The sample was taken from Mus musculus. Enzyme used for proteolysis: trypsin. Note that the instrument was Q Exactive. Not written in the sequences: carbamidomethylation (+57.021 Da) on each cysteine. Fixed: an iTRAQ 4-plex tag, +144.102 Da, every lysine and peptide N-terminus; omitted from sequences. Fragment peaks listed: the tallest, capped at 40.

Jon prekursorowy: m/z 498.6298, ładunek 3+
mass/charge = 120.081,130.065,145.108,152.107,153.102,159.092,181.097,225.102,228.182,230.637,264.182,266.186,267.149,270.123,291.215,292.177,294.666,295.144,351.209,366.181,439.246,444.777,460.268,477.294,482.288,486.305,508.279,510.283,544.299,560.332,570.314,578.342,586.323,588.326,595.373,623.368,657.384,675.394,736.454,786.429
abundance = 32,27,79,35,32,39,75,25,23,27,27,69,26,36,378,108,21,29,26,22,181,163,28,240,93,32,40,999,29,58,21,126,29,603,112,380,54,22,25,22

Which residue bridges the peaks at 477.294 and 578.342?
The step is 101.048; threonine (T) has residue mass 101.048 and matches it.

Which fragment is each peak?
291.215 = y1 +K, 477.294 = y2 +W, 578.342 = y3 +T, 675.394 = y4 +P, 292.177 = b1 +F, 439.246 = b2 +F, 510.283 = b3 +A, 623.368 = b4 +L, 736.454 = b5 +L, 460.268 = y2-NH3, 230.637 = y2-NH3(2+), 560.332 = y3-H2O, 657.384 = y4-H2O, 264.182 = a1, 482.288 = a3, 595.373 = a4, 153.102 = int(T[-18.0106]P-CO), 181.097 = int(T[-18.0106]P), 120.081 = immonium F, 159.092 = immonium W, 145.108 = cleaved tag

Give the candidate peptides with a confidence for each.
#1 FFALLT[-18.0106]PTWK [very likely]

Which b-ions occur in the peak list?
b1, b2, b3, b4 and b5.

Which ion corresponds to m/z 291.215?
m/z: 291.215 | Ion: y1 | Description: the last residue (K), charge 1+

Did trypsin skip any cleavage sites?
There are none.